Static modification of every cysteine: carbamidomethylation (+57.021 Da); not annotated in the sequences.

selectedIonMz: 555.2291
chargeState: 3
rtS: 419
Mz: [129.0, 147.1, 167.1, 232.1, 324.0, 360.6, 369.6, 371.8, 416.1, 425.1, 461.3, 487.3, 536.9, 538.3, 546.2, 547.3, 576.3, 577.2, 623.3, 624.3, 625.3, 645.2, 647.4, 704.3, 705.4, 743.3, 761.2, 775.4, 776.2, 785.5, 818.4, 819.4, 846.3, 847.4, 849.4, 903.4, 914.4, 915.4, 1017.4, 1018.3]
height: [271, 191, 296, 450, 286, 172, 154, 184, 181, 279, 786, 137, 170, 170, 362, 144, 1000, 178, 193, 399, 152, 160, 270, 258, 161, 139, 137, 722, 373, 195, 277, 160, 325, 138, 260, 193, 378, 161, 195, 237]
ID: MRDADADAGGGADGGDGR
Posterior probability: 99%
Mods: none; Matched intensity: 52%; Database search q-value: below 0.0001; Protein: EKC/KEOPS complex subunit LAGE3 (LAGE3, Q14657); Residues: 1-18; Protein's organism: Homo sapiens; Stretches of unproven order: M1-D5, A6-D7, G14-D16, G17-R18
Identified fragments:
- 232.1: y_2
- 461.3: y_5
- 538.3: y_13^2
- 576.3: y_6
- 577.2: y_6 iso1
- 647.4: y_7
- 704.3: y_8
- 761.2: y_9
- 775.4: b_7
- 776.2: b_7 iso1
- 818.4: y_10
- 819.4: y_10 iso1
- 846.3: b_8
- 847.4: b_8 iso1
- 903.4: b_9
- 1017.4: b_11

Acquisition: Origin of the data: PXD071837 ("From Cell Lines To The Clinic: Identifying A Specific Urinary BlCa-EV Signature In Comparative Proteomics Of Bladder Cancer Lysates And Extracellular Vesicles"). Sample origin: Homo sapiens. Enzyme used for proteolysis: trypsin. Instrument used: Orbitrap Eclipse. Fragmentation used: HCD. Fragment m/z values are accurate only to about 0.5.